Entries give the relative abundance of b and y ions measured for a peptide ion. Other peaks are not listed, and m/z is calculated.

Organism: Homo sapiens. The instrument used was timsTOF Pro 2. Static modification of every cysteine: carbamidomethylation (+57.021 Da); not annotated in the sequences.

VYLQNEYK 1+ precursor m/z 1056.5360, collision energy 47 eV
504.28,83% <b4>
553.26,73% <y4>
618.32,100% <b5>
681.32,50% <y5>
794.40,58% <y6>
957.47,96% <y7>

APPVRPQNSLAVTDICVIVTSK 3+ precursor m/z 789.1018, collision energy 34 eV
434.26,22% <y4>
474.26,100% <b9²⁺>
521.32,17% <b5>
530.80,53% <b10²⁺>
547.34,53% <y5>
566.32,96% <b11²⁺>
666.38,68% <b13²⁺>
723.89,13% <b14²⁺>
780.43,40% <b15²⁺>
806.44,36% <y7>
860.45,57% <b16²⁺>
919.53,19% <y8>
947.51,54% <b9>
966.52,29% <b18²⁺>
1001.04,24% <y18²⁺>
1034.56,20% <y9>
1060.59,34% <b10>
1099.10,51% <y20²⁺>
1131.63,27% <b11>
1135.60,27% <y10>
1230.70,25% <b12>
1234.67,32% <y11>
1305.71,10% <y12>
1418.79,41% <y13>
1446.77,25% <b14>

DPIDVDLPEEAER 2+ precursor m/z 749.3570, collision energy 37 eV
326.17,100% <b3>
633.28,80% <y5>
655.29,48% <b6>
730.34,52% <y6>
843.42,57% <y7>
958.45,48% <y8>
1123.52,32% <b10>
1172.54,20% <y10>
1285.63,43% <y11>

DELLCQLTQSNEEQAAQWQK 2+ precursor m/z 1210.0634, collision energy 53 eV
358.16,73% <b3>
461.25,81% <y3>
471.24,61% <b4>
589.31,75% <y4>
631.28,100% <b5>
660.35,59% <y5>
731.38,48% <y6>
759.33,76% <b6>
859.44,37% <y7>
872.42,32% <b7>
973.47,51% <b8>
1101.52,49% <b9>
1188.56,49% <b10>
1318.60,83% <y11>
1446.66,35% <y12>

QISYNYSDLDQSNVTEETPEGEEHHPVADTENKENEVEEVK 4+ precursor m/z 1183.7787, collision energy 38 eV
606.29,62% <b5>
856.38,38% <b7>
971.41,71% <b8>
1084.49,50% <b9>
1210.05,67% <y21²⁺>
1323.10,83% <y23²⁺>
1414.61,100% <b12>
1550.18,95% <b27²⁺>
1553.19,83% <y27²⁺>

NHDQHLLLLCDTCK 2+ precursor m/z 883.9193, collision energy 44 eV
307.14,99% <y2>
367.14,56% <b3>
495.19,77% <b4>
523.22,46% <y4>
632.25,28% <b5>
683.25,51% <y5>
745.34,100% <b6>
796.33,53% <y6>
858.42,47% <b7>
909.42,92% <y7>
1022.50,77% <y8>
1515.73,52% <y12>